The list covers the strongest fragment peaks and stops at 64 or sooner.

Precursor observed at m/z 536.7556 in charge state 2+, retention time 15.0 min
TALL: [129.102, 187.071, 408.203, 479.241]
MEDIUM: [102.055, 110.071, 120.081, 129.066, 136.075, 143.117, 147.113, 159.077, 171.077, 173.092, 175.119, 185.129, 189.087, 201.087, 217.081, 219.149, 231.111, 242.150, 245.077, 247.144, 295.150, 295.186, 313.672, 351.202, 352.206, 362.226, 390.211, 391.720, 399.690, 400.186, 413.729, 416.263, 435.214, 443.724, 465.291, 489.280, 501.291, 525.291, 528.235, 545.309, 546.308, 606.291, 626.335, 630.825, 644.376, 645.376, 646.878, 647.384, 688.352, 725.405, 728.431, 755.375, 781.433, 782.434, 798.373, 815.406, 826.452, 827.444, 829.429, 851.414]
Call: DAAPEERER (95%)
Chemical formula: C42H69N15O18 | Calculated monoisotopic mass: 1071.4945 Da | Precursor mass error: +2.0 ppm | Cleavages seen: 4 of 8 | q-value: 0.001 | Organism: Akkermansia muciniphila | Measured neutral mass: 1071.497 Da | Specificity: one end was not made by the enzyme | Order not shown by the fragments: P4-E8
Fragment assignments: 102.055 [imm E], 159.077 [a2], 175.119 [y1], 187.071 [b2], 399.690 [y6-NH3 2+], 408.203 [y6 2+], 435.214 [y7-NH3 2+], 443.724 [y7 2+], 479.241 [y8 2+], 528.235 [parent-NH3 2+], 798.373 [y6-NH3], 815.406 [y6]

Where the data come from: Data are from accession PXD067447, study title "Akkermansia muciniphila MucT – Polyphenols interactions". The sample is from Akkermansia muciniphila ATCC BAA-835. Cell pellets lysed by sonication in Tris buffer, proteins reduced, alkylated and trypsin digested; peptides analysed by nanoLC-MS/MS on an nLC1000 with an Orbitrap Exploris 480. Recorded for this sample: strain: MucT (ATCC BAA-835); material: cells; medium: basal medium; treatment: vehicle control; time: 21 h. The enzyme used for digestion was trypsin. Fragmentation: HCD; instrument: Orbitrap Exploris 480.